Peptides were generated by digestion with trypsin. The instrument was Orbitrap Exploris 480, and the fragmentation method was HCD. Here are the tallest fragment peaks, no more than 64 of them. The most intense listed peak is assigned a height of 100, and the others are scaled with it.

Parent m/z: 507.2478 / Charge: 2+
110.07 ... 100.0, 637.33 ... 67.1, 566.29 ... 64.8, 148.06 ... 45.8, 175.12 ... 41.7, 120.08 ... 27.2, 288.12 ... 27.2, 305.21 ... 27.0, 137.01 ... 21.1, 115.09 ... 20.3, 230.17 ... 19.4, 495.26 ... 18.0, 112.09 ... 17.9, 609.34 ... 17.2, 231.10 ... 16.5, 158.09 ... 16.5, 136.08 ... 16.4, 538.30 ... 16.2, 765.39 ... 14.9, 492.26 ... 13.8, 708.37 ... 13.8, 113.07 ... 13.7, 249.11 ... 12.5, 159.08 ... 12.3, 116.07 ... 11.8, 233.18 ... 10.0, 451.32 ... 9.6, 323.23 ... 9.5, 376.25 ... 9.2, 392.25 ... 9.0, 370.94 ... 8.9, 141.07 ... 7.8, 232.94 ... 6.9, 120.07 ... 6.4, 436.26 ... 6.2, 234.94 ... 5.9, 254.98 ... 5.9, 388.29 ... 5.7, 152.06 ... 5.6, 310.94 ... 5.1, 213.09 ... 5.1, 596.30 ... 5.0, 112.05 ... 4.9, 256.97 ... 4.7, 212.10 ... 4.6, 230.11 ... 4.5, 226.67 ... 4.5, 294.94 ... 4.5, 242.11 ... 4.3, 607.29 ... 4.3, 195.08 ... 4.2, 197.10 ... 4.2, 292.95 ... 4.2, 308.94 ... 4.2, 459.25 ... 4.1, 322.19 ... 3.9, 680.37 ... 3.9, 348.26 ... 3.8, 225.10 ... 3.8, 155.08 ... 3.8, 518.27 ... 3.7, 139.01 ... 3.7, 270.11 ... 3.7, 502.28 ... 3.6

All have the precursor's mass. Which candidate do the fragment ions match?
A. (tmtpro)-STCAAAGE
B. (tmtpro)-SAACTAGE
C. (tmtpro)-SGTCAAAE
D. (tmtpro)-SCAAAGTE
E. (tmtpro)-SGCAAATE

D, namely (tmtpro)-SCAAAGTE. How many b and y ions does each candidate match? 3 for A, 3 for B, 2 for C, 8 for D and 4 for E.

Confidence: 0.99
Fragment annotation: 148.06 y1, 249.11 y2, 392.25 b1, 495.26 b2, 566.29 b3, 637.33 b4, 708.37 b5, 765.39 b6, 231.10 y2-H2O, 288.12 y3-H2O, 538.30 a3, 609.34 a4, 680.37 a5, 212.10 internal AGT-H2O, 230.11 internal AGT, 305.21 intact tag